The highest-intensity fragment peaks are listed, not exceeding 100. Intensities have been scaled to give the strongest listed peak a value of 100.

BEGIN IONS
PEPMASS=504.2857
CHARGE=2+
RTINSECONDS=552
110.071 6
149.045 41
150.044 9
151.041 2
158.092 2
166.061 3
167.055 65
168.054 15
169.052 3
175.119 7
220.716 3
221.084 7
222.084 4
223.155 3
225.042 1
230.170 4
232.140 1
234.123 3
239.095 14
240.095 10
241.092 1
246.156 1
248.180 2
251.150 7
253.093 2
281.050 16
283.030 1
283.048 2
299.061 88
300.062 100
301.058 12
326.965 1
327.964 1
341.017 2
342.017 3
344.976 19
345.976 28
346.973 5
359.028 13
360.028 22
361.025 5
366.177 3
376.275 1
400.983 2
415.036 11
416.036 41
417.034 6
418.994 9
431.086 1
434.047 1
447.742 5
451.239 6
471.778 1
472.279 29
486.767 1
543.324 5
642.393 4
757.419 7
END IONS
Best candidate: LHDVPATVR
Conf.: 80%
Not ruled out: none
Precursor neutral mass: 1006.557 Da
Peak labels: 175.119 y(1) +R, 543.324 y(5), 642.393 y(6) +V, 757.419 y(7) +D, 447.742 y(8)^2+ +H, 251.150 b(2) +LH, 366.177 b(3) +D, 158.092 y(1)-NH3, 223.155 a(2), 110.071 Imm-H

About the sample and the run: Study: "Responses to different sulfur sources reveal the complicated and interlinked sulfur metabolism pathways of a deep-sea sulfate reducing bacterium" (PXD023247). The sample originates from Oceanidesulfovibrio marinus. Recorded for this sample: run type: fraction series; strain: CS1; material: cells. The protease here was trypsin. Recorded with HCD fragmentation (instrument: Q Exactive Plus).